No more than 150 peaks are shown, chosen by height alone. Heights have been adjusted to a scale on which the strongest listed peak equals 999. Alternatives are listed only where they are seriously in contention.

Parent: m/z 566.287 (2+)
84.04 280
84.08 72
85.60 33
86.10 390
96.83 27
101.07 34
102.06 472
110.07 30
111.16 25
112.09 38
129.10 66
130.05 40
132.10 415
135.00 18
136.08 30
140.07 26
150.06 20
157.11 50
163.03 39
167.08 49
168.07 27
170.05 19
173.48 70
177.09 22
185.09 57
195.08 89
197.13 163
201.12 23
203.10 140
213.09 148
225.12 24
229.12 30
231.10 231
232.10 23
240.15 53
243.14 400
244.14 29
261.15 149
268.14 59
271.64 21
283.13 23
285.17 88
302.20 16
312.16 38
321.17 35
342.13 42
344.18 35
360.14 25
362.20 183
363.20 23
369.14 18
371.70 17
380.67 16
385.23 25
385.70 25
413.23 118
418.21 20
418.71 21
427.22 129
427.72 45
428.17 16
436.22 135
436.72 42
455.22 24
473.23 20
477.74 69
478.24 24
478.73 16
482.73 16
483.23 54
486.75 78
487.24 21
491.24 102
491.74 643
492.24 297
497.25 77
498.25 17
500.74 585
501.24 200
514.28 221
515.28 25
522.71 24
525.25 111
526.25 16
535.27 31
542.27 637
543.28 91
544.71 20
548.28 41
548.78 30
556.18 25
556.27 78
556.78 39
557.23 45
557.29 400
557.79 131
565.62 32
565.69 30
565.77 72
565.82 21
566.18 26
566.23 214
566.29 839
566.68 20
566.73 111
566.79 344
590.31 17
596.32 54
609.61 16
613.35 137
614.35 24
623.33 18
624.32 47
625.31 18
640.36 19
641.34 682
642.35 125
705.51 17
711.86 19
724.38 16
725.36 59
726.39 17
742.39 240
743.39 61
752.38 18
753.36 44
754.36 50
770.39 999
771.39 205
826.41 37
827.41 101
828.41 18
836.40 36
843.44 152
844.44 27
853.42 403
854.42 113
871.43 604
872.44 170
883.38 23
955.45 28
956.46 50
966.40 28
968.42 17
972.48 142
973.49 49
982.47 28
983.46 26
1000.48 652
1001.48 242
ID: RQQEVETEL
Probability: 99%
Mods: none; Calculated monoisotopic mass: 1130.5568 Da; Matched intensity: 81%; Bond coverage: 7 of 8; Source protein: U1 small nuclear ribonucleoprotein 70 kDa (SNRNP70, P08621); Species: Homo sapiens; Order not shown by the fragments: R1-Q2
Fragment matches: [(770.39, "b(6)"), (566.29, "precursor++"), (641.34, "b(5)"), (1000.48, "b(8)"), (491.74, "b(8)-H2O++"), (542.27, "b(4)"), (871.43, "b(7)"), (500.74, "b(8)++"), (102.06, "imm(E)"), (132.10, "y(1)"), (853.42, "b(7)-H2O"), (557.29, "precursor-H2O++"), (243.14, "y(2)-H2O"), (86.10, "imm(L/I)"), (566.79, "precursor++ 13C"), (492.24, "b(8)-H2O++ 13C"), (84.04, "imm(E-H2O)"), (1001.48, "b(8) 13C"), (742.39, "a(6)"), (231.10, "int. ET"), (514.28, "a(4)"), (771.39, "b(6) 13C"), (501.24, "b(8)++ 13C"), (362.20, "y(3)"), (872.44, "b(7) 13C"), (843.44, "a(7)"), (261.15, "y(2)"), (213.09, "int. ET-H2O"), (972.48, "a(8)"), (203.10, "int. ET-CO"), (613.35, "a(5)"), (436.22, "b(7)++"), (557.79, "precursor-H2O++ 13C"), (427.22, "b(7)-H2O++"), (642.35, "b(5) 13C"), (413.23, "b(3)"), (854.42, "b(7)-H2O 13C"), (525.25, "b(4)-NH3"), (491.24, "y(4)"), (543.28, "b(4) 13C"), (285.17, "b(2)"), (743.39, "a(6) 13C"), (268.14, "b(2)-NH3"), (973.49, "a(8) 13C"), (624.32, "b(5)-NH3"), (427.72, "b(7)-H2O++ 13C"), (753.36, "b(6)-NH3"), (436.72, "b(7)++ 13C"), (342.13, "int. ETE-H2O"), (112.09, "imm(R-NH3)"), (344.18, "y(3)-H2O"), (321.17, "b(5)++"), (101.07, "imm(Q)"), (229.12, "int. EV"), (244.14, "y(2)-H2O 13C"), (982.47, "b(8)-H2O"), (844.44, "a(7) 13C"), (515.28, "a(4) 13C"), (360.14, "int. ETE"), (385.70, "b(6)++"), (385.23, "a(3)"), (614.35, "a(5) 13C"), (201.12, "int. EV-CO"), (232.10, "int. ET 13C"), (363.20, "y(3) 13C"), (271.64, "b(4)++"), (473.23, "y(4)-H2O"), (752.38, "b(6)-H2O"), (623.33, "b(5)-H2O"), (590.31, "y(5)"), (526.25, "b(4)-NH3 13C")]

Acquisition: This sample is of Homo sapiens origin. The sample: run type: fraction series; strain: SK-N-MC expressing HLA-A*02:01; material: cells; health: Ewing sarcoma; treatment: interferon gamma; dose: 100 IU/mL; time: 24 h; extract: HLA class I peptides (bb7.2 immunoprecipitation); fraction: 3. The peptides were analyzed without enzymatic digestion. The instrument in this experiment was Orbitrap Fusion; ions were fragmented by HCD.